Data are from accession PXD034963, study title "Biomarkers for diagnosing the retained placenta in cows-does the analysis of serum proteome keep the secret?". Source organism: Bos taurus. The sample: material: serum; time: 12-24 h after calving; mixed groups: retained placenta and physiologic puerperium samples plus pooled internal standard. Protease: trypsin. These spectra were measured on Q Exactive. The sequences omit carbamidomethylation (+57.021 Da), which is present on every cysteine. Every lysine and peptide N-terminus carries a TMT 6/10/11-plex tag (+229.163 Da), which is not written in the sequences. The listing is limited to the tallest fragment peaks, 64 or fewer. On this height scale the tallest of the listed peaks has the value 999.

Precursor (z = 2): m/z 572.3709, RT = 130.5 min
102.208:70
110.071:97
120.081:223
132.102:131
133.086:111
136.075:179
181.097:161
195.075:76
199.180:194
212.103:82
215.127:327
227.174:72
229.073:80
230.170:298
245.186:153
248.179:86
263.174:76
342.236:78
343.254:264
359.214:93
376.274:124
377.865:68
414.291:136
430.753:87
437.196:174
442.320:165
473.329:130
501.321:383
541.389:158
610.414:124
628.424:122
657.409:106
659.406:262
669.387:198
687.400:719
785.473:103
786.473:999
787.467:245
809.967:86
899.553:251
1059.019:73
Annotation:
132.10 y1 +L
245.19 y2 +L
343.25 b1 +L
414.29 b2 +A
501.32 b3 +S
687.40 b4 +W
786.47 b5 +V
899.55 b6 +L
227.17 y2-H2O
669.39 b4-H2O
473.33 a3
659.41 a4
230.17 whole tag
Assignment: LASWVLLL
P(correct): 0.99
Also possible: none in contention
PTMs: only the fixed ones
Molecular formula: C54[13C]4H95N10[15N]O12
Calculated mass: 1142.7266 Da
Intensity explained: 53%
Cleavages seen: 7 of 7
Organism: Bos taurus
Measured neutral mass: 1142.727 Da
Specificity: one end was not made by the enzyme